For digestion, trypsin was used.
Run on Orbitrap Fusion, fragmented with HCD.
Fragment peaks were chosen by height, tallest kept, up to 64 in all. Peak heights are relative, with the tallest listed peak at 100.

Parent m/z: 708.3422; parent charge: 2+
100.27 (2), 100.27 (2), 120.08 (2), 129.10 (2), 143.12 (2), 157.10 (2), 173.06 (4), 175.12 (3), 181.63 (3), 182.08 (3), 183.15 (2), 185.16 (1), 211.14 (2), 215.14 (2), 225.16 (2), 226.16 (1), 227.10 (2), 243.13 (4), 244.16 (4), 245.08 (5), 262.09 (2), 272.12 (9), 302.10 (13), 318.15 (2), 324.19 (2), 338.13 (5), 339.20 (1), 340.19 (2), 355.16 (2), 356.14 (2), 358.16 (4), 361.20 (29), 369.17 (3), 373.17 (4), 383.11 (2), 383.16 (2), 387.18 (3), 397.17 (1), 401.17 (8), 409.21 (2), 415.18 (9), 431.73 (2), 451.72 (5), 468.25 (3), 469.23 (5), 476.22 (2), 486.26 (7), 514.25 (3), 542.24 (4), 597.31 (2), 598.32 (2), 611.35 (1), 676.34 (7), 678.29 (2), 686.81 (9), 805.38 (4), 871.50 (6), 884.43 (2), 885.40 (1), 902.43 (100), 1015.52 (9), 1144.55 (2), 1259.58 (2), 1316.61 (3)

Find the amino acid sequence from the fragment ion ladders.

A neutral mass of 1414.670 Da follows from the precursor at m/z 708.3422 with charge 2+.

Here is the y series, read from the C-terminus and starting from water plus a proton (19.018):
y1 175.12: +156.10 = R
y2 361.20: +186.08 = W
y3 476.22: +115.02 = D
y5 676.34: +200.12 = possibly L/I + S, or T + V
y6 805.38: +129.04 = E
y7 902.43: +97.05 = P
y8 1015.52: +113.09 = L/I
y10 1259.58: +244.06 = possibly D + E
y11 1316.61: +57.03 = G
The whole peptide (MH+) lies 99.07 above the last y ion, matching V

Series: b; read from: N-terminus; start: a proton (1.007):
b 157.10: +156.09 = possibly R, or G + V
b 272.12: +115.02 = D
b 401.17: +129.05 = E
b 514.25: +113.08 = L/I

Reading, N- to C-terminus: VGDELPE{200.12}DWR (unresolved stretches are given as masses). L stands for leucine or isoleucine, which have the same mass.

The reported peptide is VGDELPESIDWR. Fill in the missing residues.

Gap 200.12 -> SI (200.116)
The peptide's calculated mass is 1414.673 Da.

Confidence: 99%
Ions assigned:
mz,ion
175.12,y1
361.20,y2
476.22,y3
676.34,y5
805.38,y6
902.43,y7
451.72,y7++
1015.52,y8
1259.58,y10
1316.61,y11
157.10,b2
272.12,b3
401.17,b4
514.25,b5
884.43,y7-H2O
885.40,y7-NH3
383.16,b4-H2O
129.10,a2
373.17,a4
486.26,a5
173.06,int. GD
183.15,int. LP-CO
211.14,int. LP
215.14,int. EL-CO
227.10,int. PE
243.13,int. EL
245.08,int. DE
302.10,int. GDE
340.19,int. ELP
358.16,int. DEL
415.18,int. GDEL
469.23,int. ELPE
542.24,int. PESID